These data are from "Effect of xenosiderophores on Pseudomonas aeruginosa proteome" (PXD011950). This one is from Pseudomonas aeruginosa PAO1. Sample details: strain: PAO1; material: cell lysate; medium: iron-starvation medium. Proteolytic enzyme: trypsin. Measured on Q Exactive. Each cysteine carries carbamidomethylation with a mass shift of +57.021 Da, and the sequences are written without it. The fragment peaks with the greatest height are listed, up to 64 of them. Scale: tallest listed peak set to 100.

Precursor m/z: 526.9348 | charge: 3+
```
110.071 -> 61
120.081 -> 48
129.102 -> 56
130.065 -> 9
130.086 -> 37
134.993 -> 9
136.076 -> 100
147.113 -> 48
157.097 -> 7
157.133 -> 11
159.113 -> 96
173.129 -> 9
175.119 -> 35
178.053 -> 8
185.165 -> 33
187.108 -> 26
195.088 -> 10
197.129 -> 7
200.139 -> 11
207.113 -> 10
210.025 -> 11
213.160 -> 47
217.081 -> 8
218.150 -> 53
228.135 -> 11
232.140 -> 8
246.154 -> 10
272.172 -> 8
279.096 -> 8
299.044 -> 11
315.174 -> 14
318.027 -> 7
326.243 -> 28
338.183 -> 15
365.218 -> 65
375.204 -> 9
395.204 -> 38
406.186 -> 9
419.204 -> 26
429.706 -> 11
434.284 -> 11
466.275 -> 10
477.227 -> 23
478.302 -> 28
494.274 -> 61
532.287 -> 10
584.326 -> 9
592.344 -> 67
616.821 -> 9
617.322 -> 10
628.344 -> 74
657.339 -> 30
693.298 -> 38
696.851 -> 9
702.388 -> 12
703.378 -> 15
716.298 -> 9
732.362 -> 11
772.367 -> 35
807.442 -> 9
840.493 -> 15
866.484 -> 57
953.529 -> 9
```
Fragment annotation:
m/z 147.113: y1
m/z 218.150: y2
m/z 365.218: y3
m/z 478.302: y4
m/z 592.344: y5
m/z 807.442: y7
m/z 338.183: b3
m/z 395.204: b4
m/z 494.274: b5
m/z 657.339: b6
m/z 772.367: b7
m/z 129.102: y1-H2O
m/z 130.086: y1-NH3
m/z 200.139: y2-H2O
m/z 703.378: y6-NH3
m/z 173.129: a2
m/z 466.275: a5
m/z 157.097: int GV
m/z 195.088: int HG
m/z 228.135: int NI
m/z 279.096: int YD
m/z 375.204: int NIF
m/z 110.071: imm. H
m/z 120.081: imm. F
m/z 136.076: imm. Y
Match: SLHGVYDSQNIFAK
Conf.: very high
Modifications: none; Calculated mass: 1577.7838 Da; Mass error: -0.8 ppm; Cleavages seen: 10 of 13; Source protein: Probable HIT family protein (PA3295, Q9HYU8); Residues: 2-15; Organism: Pseudomonas aeruginosa; Observed mass: 1577.783 Da